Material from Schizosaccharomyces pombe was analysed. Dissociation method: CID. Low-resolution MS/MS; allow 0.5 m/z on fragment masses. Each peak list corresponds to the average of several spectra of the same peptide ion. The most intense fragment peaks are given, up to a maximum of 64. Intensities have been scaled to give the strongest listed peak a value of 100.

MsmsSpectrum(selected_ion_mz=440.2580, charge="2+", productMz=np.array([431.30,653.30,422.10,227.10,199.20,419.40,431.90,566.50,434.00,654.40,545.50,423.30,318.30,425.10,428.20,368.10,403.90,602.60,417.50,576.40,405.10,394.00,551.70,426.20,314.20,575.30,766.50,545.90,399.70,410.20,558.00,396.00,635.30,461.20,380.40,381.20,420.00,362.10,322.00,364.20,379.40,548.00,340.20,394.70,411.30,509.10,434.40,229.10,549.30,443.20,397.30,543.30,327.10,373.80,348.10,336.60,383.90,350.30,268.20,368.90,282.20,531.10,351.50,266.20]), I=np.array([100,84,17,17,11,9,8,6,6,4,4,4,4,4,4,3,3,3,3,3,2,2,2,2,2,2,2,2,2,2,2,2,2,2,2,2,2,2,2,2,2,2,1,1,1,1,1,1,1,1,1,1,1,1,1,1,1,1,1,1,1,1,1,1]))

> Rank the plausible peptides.
LLSFPFR, probable

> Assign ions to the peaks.
199.20 (a2); 227.10 (b2); 314.20 (b3); 419.40 (y3); 431.30 (parent-H2O^2); 566.50 (y4); 653.30 (y5); 654.40 (y5 iso1); 766.50 (y6)

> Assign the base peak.
m/z 431.30 is assigned as parent-H2O^2, that is, the whole peptide after loss of water.

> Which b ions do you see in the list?
b2 and b3.

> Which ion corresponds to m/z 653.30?
The peak at m/z 653.30 belongs to y5, i.e. the last 5 residues (SFPFR), charge 1+.